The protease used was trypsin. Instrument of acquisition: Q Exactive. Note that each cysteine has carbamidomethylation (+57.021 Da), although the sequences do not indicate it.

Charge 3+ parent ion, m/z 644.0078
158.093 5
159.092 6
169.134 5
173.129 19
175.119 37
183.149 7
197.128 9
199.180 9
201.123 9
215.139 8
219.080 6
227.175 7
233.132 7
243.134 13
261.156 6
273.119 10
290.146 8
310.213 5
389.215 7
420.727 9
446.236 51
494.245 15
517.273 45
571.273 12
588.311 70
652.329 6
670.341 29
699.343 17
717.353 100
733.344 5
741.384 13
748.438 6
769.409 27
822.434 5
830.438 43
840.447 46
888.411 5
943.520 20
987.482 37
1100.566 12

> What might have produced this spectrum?
* VPISASDVAM(+15.99)LLEAAGVDR (98%)

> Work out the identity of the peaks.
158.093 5 y1-NH3
159.092 6 ?
169.134 5 a2
173.129 19 IS-CO internal
175.119 37 y1
183.149 7 ?
197.128 9 b2
199.180 9 LL-CO internal
201.123 9 IS internal
215.139 8 LE-CO internal
219.080 6 AM(+15.99) internal
227.175 7 LL internal
233.132 7 ?
243.134 13 LE internal
261.156 6 ?
273.119 10 y2-NH3
290.146 8 y2
310.213 5 b3
389.215 7 y3
420.727 9 ?
446.236 51 y4
494.245 15 ?
517.273 45 y5
571.273 12 PISASD internal
588.311 70 y6
652.329 6 b7-H2O
670.341 29 b7
699.343 17 y7-H2O
717.353 100 y7
733.344 5 ?
741.384 13 ?
748.438 6 ?
769.409 27 b8
822.434 5 b9-H2O
830.438 43 y8
840.447 46 b9
888.411 5 ?
943.520 20 y9
987.482 37 b10
1100.566 12 b11

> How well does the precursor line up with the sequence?
The computed m/z is 644.0032; the error is therefore +7.2 ppm.